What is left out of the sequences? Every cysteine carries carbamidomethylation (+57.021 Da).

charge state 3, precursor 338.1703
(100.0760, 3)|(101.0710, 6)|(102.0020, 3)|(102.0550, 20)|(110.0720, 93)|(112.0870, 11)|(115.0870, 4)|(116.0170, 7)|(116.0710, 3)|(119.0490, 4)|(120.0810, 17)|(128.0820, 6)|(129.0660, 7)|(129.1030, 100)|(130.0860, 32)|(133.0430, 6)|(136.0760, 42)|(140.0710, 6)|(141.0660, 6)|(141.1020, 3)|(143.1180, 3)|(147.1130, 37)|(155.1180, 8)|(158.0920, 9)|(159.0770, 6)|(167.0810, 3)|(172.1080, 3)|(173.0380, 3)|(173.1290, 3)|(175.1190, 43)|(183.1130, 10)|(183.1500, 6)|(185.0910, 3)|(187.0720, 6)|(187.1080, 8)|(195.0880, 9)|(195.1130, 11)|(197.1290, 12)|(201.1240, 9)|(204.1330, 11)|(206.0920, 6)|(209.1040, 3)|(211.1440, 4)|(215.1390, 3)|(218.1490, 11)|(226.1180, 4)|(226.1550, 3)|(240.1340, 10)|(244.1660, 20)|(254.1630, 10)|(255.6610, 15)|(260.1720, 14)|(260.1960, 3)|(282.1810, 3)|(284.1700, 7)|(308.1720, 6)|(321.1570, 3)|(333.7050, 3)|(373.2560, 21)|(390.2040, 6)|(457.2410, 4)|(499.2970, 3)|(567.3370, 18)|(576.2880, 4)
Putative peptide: CGEVGHIAR(+14.02) [25%] or something else [75%]
Measured neutral mass: 1011.489 Da
Assigned peaks:
(100.0760, 3) [none]|(101.0710, 6) [none]|(102.0020, 3) [none]|(102.0550, 20) [immonium E]|(110.0720, 93) [immonium H]|(112.0870, 11) [none]|(115.0870, 4) [none]|(116.0170, 7) [none]|(116.0710, 3) [none]|(119.0490, 4) [none]|(120.0810, 17) [none]|(128.0820, 6) [none]|(129.0660, 7) [none]|(129.1030, 100) [none]|(130.0860, 32) [none]|(133.0430, 6) [a1]|(136.0760, 42) [none]|(140.0710, 6) [none]|(141.0660, 6) [none]|(141.1020, 3) [none]|(143.1180, 3) [none]|(147.1130, 37) [none]|(155.1180, 8) [none]|(158.0920, 9) [none]|(159.0770, 6) [none]|(167.0810, 3) [none]|(172.1080, 3) [y1-NH3]|(173.0380, 3) [none]|(173.1290, 3) [none]|(175.1190, 43) [none]|(183.1130, 10) [none]|(183.1500, 6) [none]|(185.0910, 3) [none]|(187.0720, 6) [none]|(187.1080, 8) [none]|(195.0880, 9) [none]|(195.1130, 11) [none]|(197.1290, 12) [none]|(201.1240, 9) [none]|(204.1330, 11) [none]|(206.0920, 6) [none]|(209.1040, 3) [none]|(211.1440, 4) [none]|(215.1390, 3) [none]|(218.1490, 11) [none]|(226.1180, 4) [none]|(226.1550, 3) [none]|(240.1340, 10) [none]|(244.1660, 20) [none]|(254.1630, 10) [none]|(255.6610, 15) [y4^2]|(260.1720, 14) [y2]|(260.1960, 3) [none]|(282.1810, 3) [none]|(284.1700, 7) [y5^2]|(308.1720, 6) [internal-GHI]|(321.1570, 3) [none]|(333.7050, 3) [y6^2]|(373.2560, 21) [y3]|(390.2040, 6) [none]|(457.2410, 4) [none]|(499.2970, 3) [none]|(567.3370, 18) [y5]|(576.2880, 4) [none]

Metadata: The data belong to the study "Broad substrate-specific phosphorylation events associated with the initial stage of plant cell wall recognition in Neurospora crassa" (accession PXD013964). The material is from Neurospora crassa. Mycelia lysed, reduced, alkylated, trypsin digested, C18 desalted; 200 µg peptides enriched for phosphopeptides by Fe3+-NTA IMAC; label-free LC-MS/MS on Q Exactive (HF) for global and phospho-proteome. Experimental condition: strain: FGSC 2489; genotype: wild type; medium: Vogel's salts, pre-grown on 2% sucrose; treatment: D-galacturonic acid + L-rhamnose; dose: 1 mM each; time: 2 minute. Enzymatic digestion was performed using trypsin.